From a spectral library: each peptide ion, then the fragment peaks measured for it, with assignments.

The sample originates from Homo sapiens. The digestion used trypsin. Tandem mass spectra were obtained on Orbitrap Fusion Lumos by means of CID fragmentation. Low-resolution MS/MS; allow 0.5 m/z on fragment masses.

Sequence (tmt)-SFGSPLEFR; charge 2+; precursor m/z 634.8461
190.11 = 2 / 230.21 = 10 / 287.23 = 2 / 289.27 = 1 = a1 / 305.15 = 7 = y2-NH3 / 317.27 = 7 = b1 / 322.18 = 60 = y2 / 323.10 = 2 /
340.12 = 2 / 344.18 = 3 / 353.21 = 2 / 376.31 = 6 / 414.25 = 4 / 416.22 = 2 / 436.25 = 2 = a2 / 464.28 = 6 = b2 /
485.35 = 5 / 495.36 = 3 / 513.31 = 11 / 521.30 = 5 = b3 / 539.19 = 2 / 549.06 = 2 / 576.86 = 2 / 580.48 = 3 /
581.38 = 2 / 586.49 = 8 / 590.38 = 4 = b4-H2O / 598.48 = 2 / 600.61 = 2 / 603.10 = 3 / 608.34 = 21 = b4 / 609.88 = 3 /
611.94 = 2 / 613.78 = 9 / 616.83 = 2 / 619.93 = 10 / 625.86 = 24 = prec-H2O++ / 626.46 = 15 / 643.46 = 17 = y5-H2O / 644.45 = 3 /
661.40 = 7 = y5 / 683.42 = 9 / 730.44 = 2 = y6-H2O / 748.49 = 3 = y6 / 756.61 = 15 / 790.56 = 3 = a6 / 805.49 = 10 = y7 / 818.52 = 19 = b6 /
834.41 = 2 / 855.61 = 2 / 893.58 = 4 / 919.55 = 9 = a7 / 929.52 = 3 = b7-H2O / 942.67 = 2 / 947.64 = 100 = b7 / 952.54 = 13 = y8 /
1039.69 = 18 / 1066.71 = 2 = a8 / 1094.62 = 12 = b8 / 1110.65 = 20 / 1111.67 = 24 / 1112.63 = 8 / 1113.66 = 14 / 1114.65 = 16
Confidence: 99%

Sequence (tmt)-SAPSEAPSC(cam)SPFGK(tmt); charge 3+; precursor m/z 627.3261
339.38 = 40 = y4++ / 341.11 = 3 / 342.32 = 3 / 376.32 = 7 = y1 / 382.99 = 13 = y5++ / 386.98 = 5 / 408.41 = 5 / 423.30 = 3 /
433.31 = 16 = y2 / 434.30 = 5 = y2 isotope / 435.45 = 4 / 463.02 = 6 / 469.55 = 3 / 478.90 = 11 = b8++ / 487.25 = 4 / 504.41 = 5 /
546.08 = 17 / 548.10 = 9 / 550.10 = 12 / 555.13 = 100 = y8++ / 557.07 = 47 / 559.09 = 7 / 563.78 = 8 / 580.38 = 11 = y3 /
581.59 = 9 / 585.26 = 3 / 588.55 = 6 / 590.61 = 13 = y9++ / 591.38 = 98 / 592.60 = 5 / 593.59 = 8 = b10-H2O++ / 594.69 = 3 /
595.81 = 6 / 602.64 = 32 = b10++ / 603.54 = 5 / 606.33 = 7 / 609.73 = 7 / 610.86 = 4 / 611.57 = 3 / 612.33 = 3 /
615.81 = 16 / 618.91 = 11 / 621.87 = 3 / 642.22 = 3 / 677.47 = 47 = y4 / 678.47 = 31 / 679.46 = 3 / 701.41 = 10 = b5 /
702.40 = 7 / 724.82 = 10 = b12++ / 764.55 = 13 = y5 / 765.44 = 11 / 766.39 = 3 / 772.39 = 57 = b6 / 773.42 = 37 / 832.51 = 3 /
853.99 = 3 / 956.66 = 4 = b8 / 957.59 = 3 = b8 isotope / 1108.61 = 3 = y8 / 1109.59 = 3 / 1117.52 = 4 / 1203.59 = 6 = b10 / 1204.66 = 14
Confidence: 99%

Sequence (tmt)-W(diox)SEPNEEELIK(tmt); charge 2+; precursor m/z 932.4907
376.31 = 43 = y1 / 420.28 = 6 = a1 / 448.40 = 14 = b1 / 489.42 = 15 = y2 / 507.26 = 10 = a2 / 535.21 = 17 = b2 / 602.46 = 55 = y3 / 636.37 = 18 = a3 /
664.36 = 67 = b3 / 691.33 = 6 / 701.46 = 6 / 731.56 = 21 = y4 / 778.59 = 7 / 818.37 = 9 / 827.49 = 6 / 860.63 = 21 = y5 /
866.31 = 9 / 872.73 = 11 / 875.46 = 12 = b5 / 882.38 = 6 / 888.39 = 7 / 890.52 = 10 / 896.46 = 22 / 897.45 = 9 /
900.43 = 18 / 901.99 = 7 / 902.67 = 9 / 903.61 = 9 / 904.59 = 9 / 908.16 = 8 / 911.13 = 25 / 914.52 = 21 /
918.52 = 6 / 921.16 = 7 / 923.54 = 31 = prec-H2O++ / 924.17 = 9 / 971.63 = 9 = y6-H2O / 979.18 = 7 / 983.61 = 7 / 989.68 = 13 = y6 /
1004.53 = 20 = b6 / 1084.86 = 8 / 1085.57 = 6 = y7-H2O / 1086.55 = 7 = y7-NH3 / 1103.84 = 6 = y7 / 1133.51 = 26 = b7 / 1161.19 = 9 / 1200.77 = 100 = y8 /
1201.66 = 8 = y8 isotope / 1262.60 = 52 = b8 / 1311.86 = 12 / 1320.78 = 6 / 1329.74 = 11 = y9 / 1359.69 = 6 / 1375.66 = 49 = b9 / 1416.80 = 27 = y10 /
1488.81 = 68 = b10 / 1617.98 = 38 / 1689.00 = 6 / 1705.86 = 25 / 1706.93 = 23 / 1707.93 = 12 / 1708.94 = 17 / 1709.89 = 20
Confidence: 90%

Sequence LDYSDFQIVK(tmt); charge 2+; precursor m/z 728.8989
376.33 = 61 = y1 / 392.21 = 3 = b3 / 473.24 = 4 / 474.56 = 4 / 475.40 = 100 = y2 / 479.09 = 2 / 489.41 = 3 / 516.24 = 4 /
530.19 = 5 / 565.89 = 8 / 576.22 = 5 = b5-H2O / 588.47 = 50 = y3 / 594.30 = 9 = b5 / 614.91 = 14 = y8++ / 622.42 = 7 / 629.33 = 6 /
641.38 = 4 / 657.85 = 4 / 659.48 = 3 / 678.60 = 5 / 689.43 = 2 / 695.41 = 2 / 696.98 = 5 / 698.60 = 4 = y4-H2O /
699.49 = 3 / 704.60 = 4 / 705.51 = 4 / 707.46 = 8 / 708.41 = 3 / 711.18 = 6 / 712.40 = 4 / 713.34 = 4 /
716.63 = 37 = y4 / 717.41 = 5 / 720.09 = 21 = prec-H2O++ / 741.43 = 11 = b6 / 754.41 = 4 / 779.01 = 4 / 819.72 = 3 / 828.54 = 19 /
851.40 = 5 = b7-H2O / 852.47 = 3 / 853.48 = 2 / 854.49 = 3 / 857.11 = 4 / 863.61 = 20 = y5 / 869.44 = 29 = b7 / 870.47 = 3 = b7 isotope /
871.45 = 4 / 942.56 = 2 / 949.02 = 3 / 954.51 = 4 = a8 / 964.51 = 9 = b8-H2O / 965.53 = 5 / 966.57 = 3 / 968.49 = 5 /
978.69 = 12 = y6 / 982.52 = 58 = b8 / 983.52 = 4 = b8 isotope / 1063.62 = 8 = b9-H2O / 1064.56 = 2 / 1065.69 = 10 = y7 / 1081.59 = 43 = b9 / 1082.53 = 4 = b9 isotope
Confidence: 99%